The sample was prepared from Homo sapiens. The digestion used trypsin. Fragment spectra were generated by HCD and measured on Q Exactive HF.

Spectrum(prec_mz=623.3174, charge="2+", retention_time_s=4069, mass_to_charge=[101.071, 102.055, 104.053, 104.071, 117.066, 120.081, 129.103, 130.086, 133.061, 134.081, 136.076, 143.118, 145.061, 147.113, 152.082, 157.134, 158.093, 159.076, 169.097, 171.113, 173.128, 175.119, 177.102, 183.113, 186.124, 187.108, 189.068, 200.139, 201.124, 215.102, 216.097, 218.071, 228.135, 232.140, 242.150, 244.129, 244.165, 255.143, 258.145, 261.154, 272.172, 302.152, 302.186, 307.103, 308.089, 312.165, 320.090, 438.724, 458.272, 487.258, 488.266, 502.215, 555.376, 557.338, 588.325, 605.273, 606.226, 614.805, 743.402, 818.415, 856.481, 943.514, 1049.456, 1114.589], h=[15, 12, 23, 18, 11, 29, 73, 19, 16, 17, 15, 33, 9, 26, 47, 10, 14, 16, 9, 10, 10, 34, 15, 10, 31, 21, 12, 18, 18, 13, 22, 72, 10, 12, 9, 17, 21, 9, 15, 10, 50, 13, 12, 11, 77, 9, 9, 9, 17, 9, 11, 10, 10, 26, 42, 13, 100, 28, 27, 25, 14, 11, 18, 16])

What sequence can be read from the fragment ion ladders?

With m/z 623.3174 and charge 2+, the precursor has a neutral mass of 1244.620 Da.

The y ladder begins at 19.018 (water plus a proton) and is read from the C-terminus:
y1 175.119: +156.101 = R
y2 272.172: +97.053 = P
y4 458.272: +186.100 = a gap that fits S + V (order open)
y5 557.338: +99.066 = V
y6 743.402: +186.064 = E(+57.02)
y7 856.481: +113.079 = L/I
y8 943.514: +87.033 = S
y? 1114.589: +171.075 = a gap that fits G + N (order open)
Step from the last y ion to MH+: 131.04 = M

That gives M(171.075 Da)SLE(cam)V(186.100 Da)PR; these steps do not settle the rest. Each L may be isoleucine.

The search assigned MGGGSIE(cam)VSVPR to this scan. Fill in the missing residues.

GGG accounts for the 171.075 gap (calc. 171.064).
SV accounts for the 186.100 gap (calc. 186.100).
Peptide mass: 1244.618 Da (calculated).

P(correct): 0.90
Labelled peaks:
mz,ion
104.053,M immonium
158.093,y_1-17
175.119,y_1
189.068,b_2
255.143,y_2-17
258.145,int(GSI)
272.172,y_2
458.272,y_4
557.338,y_5
614.805,p-17^2
743.402,y_6
856.481,y_7
943.514,y_8
1114.589,y_11